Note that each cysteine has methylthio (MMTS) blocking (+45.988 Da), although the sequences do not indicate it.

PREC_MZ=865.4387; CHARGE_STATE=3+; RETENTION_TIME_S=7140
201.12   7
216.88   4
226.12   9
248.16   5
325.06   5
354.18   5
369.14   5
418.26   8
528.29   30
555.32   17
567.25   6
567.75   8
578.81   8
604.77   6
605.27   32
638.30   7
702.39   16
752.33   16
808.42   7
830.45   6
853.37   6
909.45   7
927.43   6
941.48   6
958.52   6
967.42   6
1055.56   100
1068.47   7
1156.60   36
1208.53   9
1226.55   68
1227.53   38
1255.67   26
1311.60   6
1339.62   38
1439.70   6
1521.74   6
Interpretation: (-17.03)-QEQVHFTNTTGIVTPQQFHGLTK (99%)
Mods: cyclisation to pyroglutamate on the N-terminus; Calculated mass: 2593.2925 Da; Precursor mass error: +0.7 ppm; Cleavages seen: 15 of 22; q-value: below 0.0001; Protein: COPII coat assembly protein SEC16 (SEC16, P48415); Position in protein: 568-590; Protein's organism: Saccharomyces cerevisiae; Residues whose order the peaks leave open: Q1-Q3, V4-H5, T10-G11, P15-Q16, G20-L21, T22-K23
Marked peaks: {"y2": 248.16, "y4": 418.26, "y5": 555.32, "y6": 702.39, "y7": 830.45, "y9": 1055.56, "y9 2+": 528.29, "y10": 1156.60, "y10 2+": 578.81, "y11": 1255.67, "b3": 369.14, "b5": 605.27, "b6": 752.33, "b7": 853.37, "b8": 967.42, "b9": 1068.47, "b11": 1226.55, "b12": 1339.62, "y4-NH3 2+": 201.12, "y8-NH3": 941.48, "b11-H2O": 1208.53, "b11-H2O 2+": 604.77, "b14-H2O": 1521.74, "internal PQ": 226.12, "internal PQQ": 354.18, "internal PQQFH": 638.30}

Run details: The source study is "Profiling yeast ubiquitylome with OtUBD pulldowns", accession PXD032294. The sample was prepared from Saccharomyces cerevisiae. Experimental condition: material: whole cell lysate, affinity pulldown eluate; medium: YPD; time: mid-exponential phase. Protease used: trypsin. The data come from Q Exactive.